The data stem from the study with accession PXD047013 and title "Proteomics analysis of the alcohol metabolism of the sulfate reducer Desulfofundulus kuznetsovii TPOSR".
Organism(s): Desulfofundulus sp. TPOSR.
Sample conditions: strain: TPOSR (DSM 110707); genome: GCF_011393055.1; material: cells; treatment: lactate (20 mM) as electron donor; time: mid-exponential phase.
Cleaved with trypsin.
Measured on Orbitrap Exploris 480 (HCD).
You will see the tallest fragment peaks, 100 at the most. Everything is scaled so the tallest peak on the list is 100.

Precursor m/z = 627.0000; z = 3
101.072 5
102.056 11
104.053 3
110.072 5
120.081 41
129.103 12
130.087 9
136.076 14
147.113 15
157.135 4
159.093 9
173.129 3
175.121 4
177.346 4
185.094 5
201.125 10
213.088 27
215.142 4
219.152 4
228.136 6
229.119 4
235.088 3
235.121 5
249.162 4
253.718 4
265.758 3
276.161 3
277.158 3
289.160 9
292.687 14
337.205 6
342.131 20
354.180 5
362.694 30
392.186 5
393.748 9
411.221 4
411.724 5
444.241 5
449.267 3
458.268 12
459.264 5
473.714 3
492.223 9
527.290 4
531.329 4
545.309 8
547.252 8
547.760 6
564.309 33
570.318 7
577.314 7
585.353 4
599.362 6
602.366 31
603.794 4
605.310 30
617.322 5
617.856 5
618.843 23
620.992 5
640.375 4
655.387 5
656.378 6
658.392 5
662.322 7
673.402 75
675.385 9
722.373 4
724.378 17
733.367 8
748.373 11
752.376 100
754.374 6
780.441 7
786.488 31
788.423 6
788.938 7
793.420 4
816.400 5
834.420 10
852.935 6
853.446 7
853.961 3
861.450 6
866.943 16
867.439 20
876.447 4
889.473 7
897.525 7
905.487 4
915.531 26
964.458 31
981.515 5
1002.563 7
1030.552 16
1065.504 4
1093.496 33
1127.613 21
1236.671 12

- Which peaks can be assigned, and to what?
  {"147.113": "y1 +K", "531.329": "y4 +RVE", "602.366": "y5 +A", "673.402": "y6 +A", "337.205": "y6(2+)", "786.488": "y7 +L", "393.748": "y7(2+)", "915.531": "y8 +E", "458.268": "y8(2+)", "1030.552": "y9 +D", "1127.613": "y10 +P", "564.309": "y10(2+)", "492.223": "b4", "605.310": "b5 +L", "752.376": "b6 +F", "964.458": "b8 +PD", "1093.496": "b9 +E", "547.252": "b9(2+)", "603.794": "b10(2+) +L", "866.943": "b15(2+)", "129.103": "y1-H2O", "130.087": "y1-NH3", "655.387": "y6-H2O", "656.378": "y6-NH3", "897.525": "y8-H2O", "449.267": "y8-H2O(2+)", "793.420": "b14-H2O(2+)", "577.314": "a5", "724.378": "a6", "1065.504": "a9", "620.992": "precursor-H2O(3+)", "185.094": "PD-CO internal", "201.125": "DL-CO internal", "213.088": "PD internal", "229.119": "DL internal", "342.131": "PDE internal", "102.056": "Imm-E", "120.081": "Imm-F", "136.076": "Imm-Y", "867.439": "b15(2+)+i"}

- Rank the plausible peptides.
  GYRDLFPDELAARVEK - very strong

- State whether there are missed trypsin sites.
  2 altogether: after R3 and R13.

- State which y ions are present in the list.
  y1, y4, y5, y6, y7, y8, y9 and y10.

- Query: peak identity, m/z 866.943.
  m/z 866.943: b15(2+), the first 15 residues (GYRDLFPDELAARVE), charge 2+.

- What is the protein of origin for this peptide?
  Putative pyruvate formate lyase activating enzyme (SAMN02745219_02347, A0A1M6IJB3, Desulfofundulus thermosubterraneus), residues 2 to 17.